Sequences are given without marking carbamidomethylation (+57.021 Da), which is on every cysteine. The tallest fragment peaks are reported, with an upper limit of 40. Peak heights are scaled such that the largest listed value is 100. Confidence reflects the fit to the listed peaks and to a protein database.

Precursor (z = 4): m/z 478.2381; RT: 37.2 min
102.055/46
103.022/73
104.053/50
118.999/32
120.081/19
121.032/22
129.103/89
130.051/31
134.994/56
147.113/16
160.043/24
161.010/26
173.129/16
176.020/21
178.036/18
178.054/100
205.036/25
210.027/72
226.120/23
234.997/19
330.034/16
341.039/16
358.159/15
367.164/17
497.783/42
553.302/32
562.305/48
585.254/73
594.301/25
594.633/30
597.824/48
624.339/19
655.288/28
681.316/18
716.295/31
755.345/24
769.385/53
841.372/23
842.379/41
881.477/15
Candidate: (+42.01)-SDKPDMAEIEKFDKSK
Confidence in the match: very high
Modified residues: acetylation on the N-terminus; Monoisotopic mass: 1908.9139 Da; Precursor error: +4.9 ppm; Share of listed intensity explained: 48%; Backbone bonds with an ion: 9 of 15; Taxon: Homo sapiens
Interpreted peaks:
a1 102.055
imm(M) 104.053
imm(F) 120.081
y1-H2O 129.103
b1 130.051
y1 147.113
y8²⁺ 497.783
y9-H2O²⁺ 553.302
y9²⁺ 562.305
b5 585.254
y15³⁺ 594.301
y15³⁺ M+1 594.633
y10²⁺ 597.824
y5 624.339
b6 716.295
y13²⁺ 769.385
y7 881.477

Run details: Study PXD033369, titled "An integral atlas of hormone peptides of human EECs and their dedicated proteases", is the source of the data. Taxonomy: Homo sapiens. Experimental condition: genotype: PCSK2 knockout. The sample was digested using trypsin. Instrument of acquisition: Orbitrap Exploris 480.